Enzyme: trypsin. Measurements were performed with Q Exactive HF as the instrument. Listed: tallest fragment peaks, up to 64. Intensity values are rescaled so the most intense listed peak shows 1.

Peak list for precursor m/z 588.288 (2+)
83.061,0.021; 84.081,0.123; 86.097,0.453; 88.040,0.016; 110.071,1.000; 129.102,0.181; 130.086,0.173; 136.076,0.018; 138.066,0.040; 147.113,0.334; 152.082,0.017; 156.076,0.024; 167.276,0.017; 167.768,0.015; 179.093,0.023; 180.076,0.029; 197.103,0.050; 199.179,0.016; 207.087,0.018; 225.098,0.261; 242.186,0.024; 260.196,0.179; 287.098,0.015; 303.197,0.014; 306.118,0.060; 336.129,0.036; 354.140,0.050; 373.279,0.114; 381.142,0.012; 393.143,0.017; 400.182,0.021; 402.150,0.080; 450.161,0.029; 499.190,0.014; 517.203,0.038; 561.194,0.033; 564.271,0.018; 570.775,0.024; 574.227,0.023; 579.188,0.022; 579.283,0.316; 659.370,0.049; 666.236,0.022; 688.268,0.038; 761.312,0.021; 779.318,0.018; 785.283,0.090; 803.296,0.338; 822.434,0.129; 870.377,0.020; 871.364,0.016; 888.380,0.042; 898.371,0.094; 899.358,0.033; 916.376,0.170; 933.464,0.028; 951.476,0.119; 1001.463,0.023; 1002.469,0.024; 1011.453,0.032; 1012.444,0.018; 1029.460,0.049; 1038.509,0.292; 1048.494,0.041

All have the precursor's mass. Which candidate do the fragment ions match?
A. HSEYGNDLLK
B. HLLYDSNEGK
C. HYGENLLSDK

Which one? A, HSEYGNDLLK. Ion matches (b and y): 16 for A, 3 for B and 3 for C.

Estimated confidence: 99%
What each peak is: imm H at 110.071; imm L/I at 86.097; b7 at 803.296; y1 at 147.113; prec-H2O^2+ at 579.283; y9 at 1038.509; b2 at 225.098; y1-H2O at 129.102; y2 at 260.196; y1-NH3 at 130.086; b8 at 916.376; y7 at 822.434; imm K-NH3 at 84.081; y8 at 951.476; y3 at 373.279; b8-H2O at 898.371; b7-H2O at 785.283; b7^2+ at 402.150; a2 at 197.103; b3 at 354.140; b9 at 1029.460; y6 at 659.370; a8 at 888.380; b4 at 517.203; b6 at 688.268; b3-H2O at 336.129; b8-NH3 at 899.358; b9-H2O at 1011.453; int YGND at 450.161; y8-H2O at 933.464; a9 iso1 at 1002.469; y2-H2O at 242.186; b5 at 574.227; a9 at 1001.463; int GNDL at 400.182; imm Y at 136.076; b2-H2O at 207.087; b9-NH3 at 1012.444; b7-H2O^2+ at 393.143; imm D at 88.040; int GND at 287.098; b4-H2O at 499.190